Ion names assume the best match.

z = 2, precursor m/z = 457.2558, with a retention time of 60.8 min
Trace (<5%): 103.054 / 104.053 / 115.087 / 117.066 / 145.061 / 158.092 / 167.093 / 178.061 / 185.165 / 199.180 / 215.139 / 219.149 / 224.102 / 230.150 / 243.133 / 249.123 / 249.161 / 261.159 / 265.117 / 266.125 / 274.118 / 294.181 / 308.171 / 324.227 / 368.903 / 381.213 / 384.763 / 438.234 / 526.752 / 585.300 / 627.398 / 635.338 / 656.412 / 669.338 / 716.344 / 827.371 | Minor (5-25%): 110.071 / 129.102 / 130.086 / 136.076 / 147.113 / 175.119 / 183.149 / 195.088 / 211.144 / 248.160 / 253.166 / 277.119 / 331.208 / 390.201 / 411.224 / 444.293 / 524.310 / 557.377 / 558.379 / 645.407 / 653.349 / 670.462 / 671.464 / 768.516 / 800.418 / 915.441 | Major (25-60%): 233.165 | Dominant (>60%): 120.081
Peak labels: 120.081 imm(F), 233.165 a2, 129.102 y1-H2O, 147.113 y1, 248.160 y2, 653.349 y5, 136.076 imm(Y), 130.086 y1-NH3, 800.418 y6, 411.224 y3, 277.119 int FE, 524.310 y4, 390.201 b3, 261.159 b2, 243.133 int EL, 635.338 y5-H2O, 230.150 y2-H2O, 215.139 int EL-CO, 265.117 int YT, 249.123 int FE-CO
Rank 1: LFELYTK [99%]
Formula: C45H68N8O12; Precursor mass error: +1.5 ppm; Bonds covered: 6 of 6; Source protein: Putative E3 ubiquitin-protein ligase UBR7 (UBR7, Q8N806); Residues: 88-94; Organism: Homo sapiens; Precursor neutral mass: 912.497 Da; Residues the ladder does not order: none
Looks chimeric with: FLGHAQMFGSFK, 3+, precursor 457.23. Ions: 294.181 y2, 381.213 y3, 438.234 y4, 585.300 y5, 716.344 y6, 915.441 y8

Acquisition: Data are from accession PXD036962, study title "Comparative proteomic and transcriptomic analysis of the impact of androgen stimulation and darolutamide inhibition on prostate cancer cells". The material is from Homo sapiens. Conditions of this sample: strain: VCaP; material: prostate cancer cell line. For digestion, trypsin was used. Instrument: Q Exactive Plus (fragmentation by HCD).